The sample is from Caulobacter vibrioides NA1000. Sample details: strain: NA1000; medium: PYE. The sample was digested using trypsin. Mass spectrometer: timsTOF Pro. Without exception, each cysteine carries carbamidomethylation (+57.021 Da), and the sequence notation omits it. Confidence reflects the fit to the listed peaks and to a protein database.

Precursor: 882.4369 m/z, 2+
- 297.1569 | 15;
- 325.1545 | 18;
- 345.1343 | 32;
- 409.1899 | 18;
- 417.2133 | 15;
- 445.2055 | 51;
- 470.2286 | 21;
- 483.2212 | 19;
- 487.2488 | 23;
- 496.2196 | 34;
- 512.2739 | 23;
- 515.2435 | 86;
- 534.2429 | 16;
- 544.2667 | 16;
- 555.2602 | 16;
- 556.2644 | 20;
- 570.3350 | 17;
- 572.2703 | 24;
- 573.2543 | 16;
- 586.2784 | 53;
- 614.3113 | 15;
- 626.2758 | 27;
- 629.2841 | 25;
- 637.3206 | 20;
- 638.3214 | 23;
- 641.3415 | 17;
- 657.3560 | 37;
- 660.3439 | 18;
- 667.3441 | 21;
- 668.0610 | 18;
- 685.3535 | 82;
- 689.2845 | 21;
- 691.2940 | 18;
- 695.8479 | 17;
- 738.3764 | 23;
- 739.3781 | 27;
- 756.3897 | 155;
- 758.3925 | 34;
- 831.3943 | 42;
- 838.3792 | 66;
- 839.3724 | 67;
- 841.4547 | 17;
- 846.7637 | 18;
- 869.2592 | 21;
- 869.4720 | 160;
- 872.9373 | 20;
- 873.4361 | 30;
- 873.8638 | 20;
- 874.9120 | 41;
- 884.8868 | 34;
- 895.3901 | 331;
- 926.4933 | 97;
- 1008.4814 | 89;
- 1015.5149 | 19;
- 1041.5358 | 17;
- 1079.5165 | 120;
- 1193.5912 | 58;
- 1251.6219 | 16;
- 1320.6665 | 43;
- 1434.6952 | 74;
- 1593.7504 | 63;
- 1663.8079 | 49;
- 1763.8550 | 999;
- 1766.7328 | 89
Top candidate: VASGEAGLAIGGGVESM[Oxidation]SR
P(correct): 99%
Molecular formula: C71H122N22O28S; Monoisotopic mass: 1762.8520 Da; Precursor mass error: +4.1 ppm; Residues the ladder does not order: V1-A2, S3-E5, G12-E15, M17-R19
Annotated peaks:
297.16: b_4-H2O
409.19: y_3
487.25: a_6
496.22: y_4
515.24: b_6
572.27: b_7
657.36: a_8
667.34: b_8-H2O
685.35: b_8
738.38: b_9-H2O
756.39: b_9
831.39: y_9-CH4SO
838.38: y_8
869.47: b_10
873.44: parent-H2O++
895.39: y_9
926.49: b_11
1008.48: y_10
1015.51: y_11-CH4SO
1079.52: y_11
1320.67: y_14
1593.75: y_17
1763.86: parent